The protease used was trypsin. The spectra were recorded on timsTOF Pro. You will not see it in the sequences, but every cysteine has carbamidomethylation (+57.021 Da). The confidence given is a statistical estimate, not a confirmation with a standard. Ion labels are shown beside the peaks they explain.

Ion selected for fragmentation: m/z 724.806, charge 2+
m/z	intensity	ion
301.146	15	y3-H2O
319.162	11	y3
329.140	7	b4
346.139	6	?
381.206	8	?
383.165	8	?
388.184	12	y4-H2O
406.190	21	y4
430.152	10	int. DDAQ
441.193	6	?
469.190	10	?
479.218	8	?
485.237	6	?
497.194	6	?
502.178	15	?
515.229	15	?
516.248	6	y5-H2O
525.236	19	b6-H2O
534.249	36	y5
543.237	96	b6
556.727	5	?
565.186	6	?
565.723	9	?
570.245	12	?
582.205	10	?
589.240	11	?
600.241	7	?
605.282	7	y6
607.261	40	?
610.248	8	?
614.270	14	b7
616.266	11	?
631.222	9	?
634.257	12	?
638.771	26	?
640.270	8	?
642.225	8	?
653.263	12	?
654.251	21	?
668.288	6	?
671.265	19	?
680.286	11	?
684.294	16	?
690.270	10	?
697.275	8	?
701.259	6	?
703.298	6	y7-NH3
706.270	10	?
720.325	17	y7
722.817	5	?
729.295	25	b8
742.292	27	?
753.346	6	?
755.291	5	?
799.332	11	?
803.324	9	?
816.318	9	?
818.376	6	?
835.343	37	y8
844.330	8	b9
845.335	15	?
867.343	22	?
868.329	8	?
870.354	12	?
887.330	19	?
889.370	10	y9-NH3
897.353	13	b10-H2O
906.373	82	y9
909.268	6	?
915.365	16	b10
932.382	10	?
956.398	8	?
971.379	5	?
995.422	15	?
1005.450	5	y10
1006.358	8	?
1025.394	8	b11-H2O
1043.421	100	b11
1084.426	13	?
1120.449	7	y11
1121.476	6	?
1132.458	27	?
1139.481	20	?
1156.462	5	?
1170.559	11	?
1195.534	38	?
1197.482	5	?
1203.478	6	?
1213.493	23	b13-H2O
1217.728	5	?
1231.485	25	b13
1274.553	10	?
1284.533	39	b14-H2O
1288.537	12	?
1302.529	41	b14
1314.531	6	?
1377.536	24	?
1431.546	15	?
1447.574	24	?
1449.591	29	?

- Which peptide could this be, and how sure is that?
  GAAEDVADDAQSTAQ (prob. 99%)

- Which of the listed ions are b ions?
  b4, b6, b7, b8, b9, b10, b11, b13 and b14.

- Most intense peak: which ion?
  You are looking at b11 at m/z 1043.421, which corresponds to the first 11 residues (GAAEDVADDAQ), charge 1+.

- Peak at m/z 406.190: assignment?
  The ion y4 gives the peak at m/z 406.190; it corresponds to the last 4 residues (STAQ), charge 1+.

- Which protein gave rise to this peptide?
  DUF6987 domain-containing protein (PDIGIT_LOCUS2175, A0A9W4U4K5), residues 256 to 270.